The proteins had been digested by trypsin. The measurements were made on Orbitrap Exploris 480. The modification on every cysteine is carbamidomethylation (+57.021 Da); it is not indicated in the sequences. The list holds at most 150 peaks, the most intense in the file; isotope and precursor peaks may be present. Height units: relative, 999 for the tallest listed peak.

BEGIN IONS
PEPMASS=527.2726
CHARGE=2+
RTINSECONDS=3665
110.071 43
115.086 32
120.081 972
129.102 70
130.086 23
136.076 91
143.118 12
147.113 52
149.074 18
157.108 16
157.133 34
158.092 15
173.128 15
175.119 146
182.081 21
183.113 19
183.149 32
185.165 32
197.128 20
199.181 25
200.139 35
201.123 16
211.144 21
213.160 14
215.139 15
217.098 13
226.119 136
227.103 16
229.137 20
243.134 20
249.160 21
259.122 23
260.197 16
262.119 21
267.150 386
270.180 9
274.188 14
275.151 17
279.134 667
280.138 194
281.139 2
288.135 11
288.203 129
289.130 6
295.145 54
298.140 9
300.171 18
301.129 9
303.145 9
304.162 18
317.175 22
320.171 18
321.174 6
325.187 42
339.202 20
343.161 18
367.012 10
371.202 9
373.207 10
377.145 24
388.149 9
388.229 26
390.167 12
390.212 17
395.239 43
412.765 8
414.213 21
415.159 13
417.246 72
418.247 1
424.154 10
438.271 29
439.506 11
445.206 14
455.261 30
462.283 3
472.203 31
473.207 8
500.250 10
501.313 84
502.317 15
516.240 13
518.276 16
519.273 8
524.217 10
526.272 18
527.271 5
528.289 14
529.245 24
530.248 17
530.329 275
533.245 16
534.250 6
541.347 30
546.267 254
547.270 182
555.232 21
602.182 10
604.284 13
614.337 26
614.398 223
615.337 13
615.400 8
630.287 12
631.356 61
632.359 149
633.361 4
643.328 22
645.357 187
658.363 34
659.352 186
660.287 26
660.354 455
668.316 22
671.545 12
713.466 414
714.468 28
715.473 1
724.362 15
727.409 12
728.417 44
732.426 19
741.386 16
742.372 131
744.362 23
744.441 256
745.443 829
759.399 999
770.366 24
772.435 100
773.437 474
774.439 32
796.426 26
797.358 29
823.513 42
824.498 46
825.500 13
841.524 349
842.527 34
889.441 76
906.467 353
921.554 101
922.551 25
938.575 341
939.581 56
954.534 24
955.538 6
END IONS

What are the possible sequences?
FFNDLEIR (0.99)

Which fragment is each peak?
imm F (120.081); y1-H2O+ (157.108); y1-NH3+ (158.092); y1+ (175.119); a2+ (267.150); y2+ (288.203); b2+ (295.145); internal-NDL (343.161); y6-H2O++ (371.202); internal-FND (377.145); y3+ (417.246); y3+ 13C (418.247); internal-NDLE (472.203); internal-NDLE 13C (473.207); b4+ (524.217); p++ (527.271); y4+ (530.329); y5+ (645.357); y6-H2O+ (741.386); y6-NH3+ (742.372); y6+ (759.399); y7-NH3+ (889.441); y7+ (906.467)
Apparently also in the isolation window: LPQVLINVR (2+), giving b2+ (211.144); y2+ (274.188); b3+ (339.202); y3+ (388.229); b4+ (438.271); y4+ (501.313); y5+ (614.398); y6+ (713.466); y7+ (841.524); y8+ (938.575)